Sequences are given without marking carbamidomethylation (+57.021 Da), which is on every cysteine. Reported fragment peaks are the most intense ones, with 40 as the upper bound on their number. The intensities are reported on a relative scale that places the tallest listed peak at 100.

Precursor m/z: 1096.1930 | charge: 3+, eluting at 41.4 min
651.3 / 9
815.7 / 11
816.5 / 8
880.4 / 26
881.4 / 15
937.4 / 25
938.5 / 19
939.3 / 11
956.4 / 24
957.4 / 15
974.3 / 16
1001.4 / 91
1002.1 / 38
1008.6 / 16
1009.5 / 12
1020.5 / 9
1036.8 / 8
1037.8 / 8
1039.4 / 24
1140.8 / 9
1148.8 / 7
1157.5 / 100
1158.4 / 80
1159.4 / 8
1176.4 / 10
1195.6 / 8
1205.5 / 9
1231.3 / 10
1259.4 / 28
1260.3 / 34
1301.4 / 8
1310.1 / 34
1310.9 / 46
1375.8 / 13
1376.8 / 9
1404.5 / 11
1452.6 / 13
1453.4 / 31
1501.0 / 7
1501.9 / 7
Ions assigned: 880.4: y(10), 937.4: y(11) +G, 1008.6: y(12) +A, 815.7: y(19)^2+, 1001.4: y(23)^2+, 1036.8: y(24)^2+ +A, 1157.5: y(27)^2+ +P[Oxidation]GA, 1259.4: y(29)^2+ +GF, 1310.1: y(30)^2+ +T, 1452.6: y(33)^2+ +PGM, 1501.0: y(34)^2+ +P, 974.3: b(11), 651.3: b(8)-18, 956.4: b(11)-18, 881.4: y(10) isotope, 938.5: y(11) isotope, 957.4: b(11)-18 isotope, 1009.5: y(12) isotope
Leading candidate: GDGGPPGMTGFP[Oxidation]GAAGRTGPP[Oxidation]GPSGIAGPP[Oxidation]GPP[Oxidation]GAAGK
Match probability: 0.30
Next best: none found
Precursor neutral mass: 3285.557 Da

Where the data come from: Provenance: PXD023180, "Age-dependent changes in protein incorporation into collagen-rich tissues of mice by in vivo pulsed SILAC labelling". This sample is of Mus musculus origin. Digest: trypsin. Peptide fragmentation: CID. The fragment scans are low resolution (about ±0.5 m/z).